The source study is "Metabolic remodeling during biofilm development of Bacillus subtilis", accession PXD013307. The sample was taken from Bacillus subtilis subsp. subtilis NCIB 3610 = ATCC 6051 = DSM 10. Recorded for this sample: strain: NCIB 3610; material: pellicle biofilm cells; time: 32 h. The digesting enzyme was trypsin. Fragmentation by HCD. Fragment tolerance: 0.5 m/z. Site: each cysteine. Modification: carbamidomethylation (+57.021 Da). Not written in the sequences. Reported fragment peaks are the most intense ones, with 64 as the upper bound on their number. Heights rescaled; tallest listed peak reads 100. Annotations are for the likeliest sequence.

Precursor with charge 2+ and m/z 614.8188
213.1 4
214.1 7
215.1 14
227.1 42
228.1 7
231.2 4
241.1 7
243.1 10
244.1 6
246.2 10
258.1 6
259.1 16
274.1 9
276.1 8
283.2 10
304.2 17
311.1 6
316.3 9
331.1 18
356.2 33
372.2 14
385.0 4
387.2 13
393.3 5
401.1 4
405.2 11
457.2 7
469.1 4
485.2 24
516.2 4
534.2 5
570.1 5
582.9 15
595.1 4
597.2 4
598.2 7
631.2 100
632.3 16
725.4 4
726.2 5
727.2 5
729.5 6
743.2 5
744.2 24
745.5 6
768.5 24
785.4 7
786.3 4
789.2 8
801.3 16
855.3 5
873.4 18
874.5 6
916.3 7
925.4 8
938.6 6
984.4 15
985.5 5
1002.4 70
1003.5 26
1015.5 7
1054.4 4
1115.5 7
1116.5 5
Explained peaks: y2 = 276.1 | y3 = 405.2 | y4 = 534.2 | y5 = 631.2 | y5²⁺ = 316.3 | y6 = 744.2 | y7 = 873.4 | y8 = 1002.4 | y9 = 1115.5 | b2 = 227.1 | b3 = 356.2 | b4 = 485.2 | b5 = 598.2 | y2-H2O = 258.1 | y2-NH3 = 259.1 | y3-H2O = 387.2 | y4-H2O = 516.2 | y7-H2O = 855.3 | y8-H2O = 984.4 | a4 = 457.2 | a8 = 925.4 | a9 = 1054.4 | y5 iso1 = 632.3 | y7 iso1 = 874.5 | y8-H2O iso1 = 985.5 | y8 iso1 = 1003.5 | y9 iso1 = 1116.5
Candidate sequences:
  LIEELPEEEK (prob. 0.99)
Mods: none
Molecular formula: C54H89N11O21
Explained intensity: 62%
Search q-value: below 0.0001
Protein match: Uncharacterized protein (zpaG, S5DQ09)
Taxon: Bacillus subtilis